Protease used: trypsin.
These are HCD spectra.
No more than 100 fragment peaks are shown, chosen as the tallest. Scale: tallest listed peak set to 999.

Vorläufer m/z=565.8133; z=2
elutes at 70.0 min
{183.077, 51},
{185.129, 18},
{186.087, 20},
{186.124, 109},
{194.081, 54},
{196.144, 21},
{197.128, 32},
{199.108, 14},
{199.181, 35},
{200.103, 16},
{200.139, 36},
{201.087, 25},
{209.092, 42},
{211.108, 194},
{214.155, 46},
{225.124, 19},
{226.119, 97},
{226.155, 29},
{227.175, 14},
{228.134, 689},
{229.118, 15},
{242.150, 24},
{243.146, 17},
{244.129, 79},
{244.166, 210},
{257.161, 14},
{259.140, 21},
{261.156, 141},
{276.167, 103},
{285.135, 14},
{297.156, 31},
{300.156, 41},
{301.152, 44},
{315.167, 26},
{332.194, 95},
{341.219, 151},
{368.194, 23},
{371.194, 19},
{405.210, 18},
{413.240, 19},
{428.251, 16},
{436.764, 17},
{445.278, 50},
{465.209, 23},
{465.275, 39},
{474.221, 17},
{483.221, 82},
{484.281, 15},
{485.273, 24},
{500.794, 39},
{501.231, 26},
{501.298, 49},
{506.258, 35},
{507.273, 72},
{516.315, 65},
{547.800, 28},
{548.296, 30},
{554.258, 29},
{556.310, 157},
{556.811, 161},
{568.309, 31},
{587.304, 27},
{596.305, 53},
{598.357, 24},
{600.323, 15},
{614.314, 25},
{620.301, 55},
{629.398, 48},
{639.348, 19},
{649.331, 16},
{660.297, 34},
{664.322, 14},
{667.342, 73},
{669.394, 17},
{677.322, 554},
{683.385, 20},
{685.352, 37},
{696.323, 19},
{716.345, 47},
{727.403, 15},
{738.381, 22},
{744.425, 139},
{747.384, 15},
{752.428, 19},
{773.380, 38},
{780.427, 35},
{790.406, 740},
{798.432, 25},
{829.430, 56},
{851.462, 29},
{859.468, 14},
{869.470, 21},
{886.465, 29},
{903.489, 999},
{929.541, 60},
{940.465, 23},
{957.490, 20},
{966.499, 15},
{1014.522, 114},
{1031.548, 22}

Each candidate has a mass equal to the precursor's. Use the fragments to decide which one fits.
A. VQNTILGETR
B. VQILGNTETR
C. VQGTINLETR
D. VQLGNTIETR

Which one? B, VQILGNTETR.

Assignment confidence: firm, 99%
Explained peaks: internal IL-CO (199.18), a2 (200.14), b2-NH3 (211.11), internal QI-CO (214.16), internal IL (227.18), b2 (228.13), internal QI (242.15), y2-NH3 (259.14), y2 (276.17), b3 (341.22), y3 (405.21), y4 (506.26), y9-H2O^2+ (507.27), precursor-H2O^2+ (556.81), y5 (620.30), y6-NH3 (660.30), y6 (677.32), y7-NH3 (773.38), y7 (790.41), y8-NH3 (886.47), y8 (903.49), y9-NH3 (1014.52), y9 (1031.55)
Looks chimeric with: TAQLELDDPK, 2+, precursor 565.29. Ions: y2 (244.17), b3 (301.15), y4 (474.22), y5 (587.30), y6 (716.35), y7 (829.43), y8 (957.49)